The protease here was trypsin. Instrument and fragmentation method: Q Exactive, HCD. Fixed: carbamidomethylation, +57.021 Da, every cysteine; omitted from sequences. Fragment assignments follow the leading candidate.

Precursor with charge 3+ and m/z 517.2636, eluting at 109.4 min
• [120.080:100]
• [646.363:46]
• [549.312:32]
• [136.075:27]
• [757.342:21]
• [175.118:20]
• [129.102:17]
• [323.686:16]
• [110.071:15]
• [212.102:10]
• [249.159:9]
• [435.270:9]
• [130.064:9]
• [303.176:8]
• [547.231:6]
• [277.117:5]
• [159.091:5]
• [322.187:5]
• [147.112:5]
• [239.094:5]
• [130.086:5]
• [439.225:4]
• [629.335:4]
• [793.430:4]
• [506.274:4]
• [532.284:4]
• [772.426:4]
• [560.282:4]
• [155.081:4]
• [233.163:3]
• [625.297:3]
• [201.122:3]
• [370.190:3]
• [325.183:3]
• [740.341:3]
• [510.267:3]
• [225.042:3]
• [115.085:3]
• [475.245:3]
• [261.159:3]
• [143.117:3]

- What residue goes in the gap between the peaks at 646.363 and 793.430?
  The observed gap, 147.067, agrees with the residue mass of phenylalanine (F), 147.068.

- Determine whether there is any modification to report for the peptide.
  No reportable modification.

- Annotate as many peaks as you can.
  [(175.118, "y1"), (322.187, "y2"), (435.270, "y3"), (549.312, "y4"), (646.363, "y5"), (323.686, "y5++"), (793.430, "y6"), (757.342, "b7"), (532.284, "y4-NH3"), (629.335, "y5-NH3"), (325.183, "b3-NH3"), (439.225, "b4-NH3"), (510.267, "b5-NH3"), (625.297, "b6-NH3"), (212.102, "int(PN)"), (233.163, "int(LF-CO)"), (261.159, "int(LF)"), (120.080, "imm. F")]

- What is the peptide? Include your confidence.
  #1 KVNNADDFPNLFR - confident, 99%

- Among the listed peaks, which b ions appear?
  b7.

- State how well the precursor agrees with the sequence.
  With a calculated m/z of 517.2634, the error comes to +0.3 ppm.

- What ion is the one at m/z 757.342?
  m/z 757.342 is identified as b7, representing the first 7 residues (KVNNADD), charge 1+.

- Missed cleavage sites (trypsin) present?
  The chain stayed uncut after K1, which makes 1.